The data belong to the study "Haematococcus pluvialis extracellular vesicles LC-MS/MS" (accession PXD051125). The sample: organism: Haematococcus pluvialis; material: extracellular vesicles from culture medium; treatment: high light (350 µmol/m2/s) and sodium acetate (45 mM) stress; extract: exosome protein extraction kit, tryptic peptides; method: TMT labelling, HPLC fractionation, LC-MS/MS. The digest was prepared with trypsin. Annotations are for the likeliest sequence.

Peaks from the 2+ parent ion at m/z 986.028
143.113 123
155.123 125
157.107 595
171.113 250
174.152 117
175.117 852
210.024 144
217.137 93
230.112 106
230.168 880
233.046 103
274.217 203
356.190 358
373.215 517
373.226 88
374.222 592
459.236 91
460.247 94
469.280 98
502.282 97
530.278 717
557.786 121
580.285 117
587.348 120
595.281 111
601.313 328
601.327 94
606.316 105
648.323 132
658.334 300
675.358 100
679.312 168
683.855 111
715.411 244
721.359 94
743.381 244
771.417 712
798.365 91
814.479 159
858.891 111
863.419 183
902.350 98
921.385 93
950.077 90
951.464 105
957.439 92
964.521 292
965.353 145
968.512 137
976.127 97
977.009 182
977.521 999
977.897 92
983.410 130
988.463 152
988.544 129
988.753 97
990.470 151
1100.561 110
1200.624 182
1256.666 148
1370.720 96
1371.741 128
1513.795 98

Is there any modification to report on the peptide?
Yes - a TMT 6/10/11-plex tag on the N-terminus.

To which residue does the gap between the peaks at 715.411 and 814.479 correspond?
That is a gap of 99.068, so it matches valine (V) (residue mass 99.068).

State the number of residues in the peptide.
Residues: 18.

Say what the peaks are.
y1: 175.12
y3: 373.22
y5: 587.35
y7: 715.41
y8: 814.48
y12: 1200.62
y14: 1370.72
b2: 459.24
b3: 530.28
b4: 601.31
b5: 658.33
b6: 771.42
b9: 1100.56
b11: 1256.67
y1-H2O: 157.11
y3-NH3: 356.19
y4-NH3: 469.28
b8-H2O: 968.51
a3: 502.28
prec-H2O²⁺: 977.01
prec-NH3²⁺: 977.52
GL internal: 171.11
GAT internal: 230.11
tag ion: 230.17

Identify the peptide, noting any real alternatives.
1) (+229.16)-DNAAGLTNNGVGATIPTR	high, 99%

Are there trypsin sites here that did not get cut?
No.

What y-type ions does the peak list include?
y1, y3, y5, y7, y8, y12 and y14.

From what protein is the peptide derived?
Uncharacterized protein (HaLaN_07978, A0A699Z085, Haematococcus lacustris), residues 260 to 277.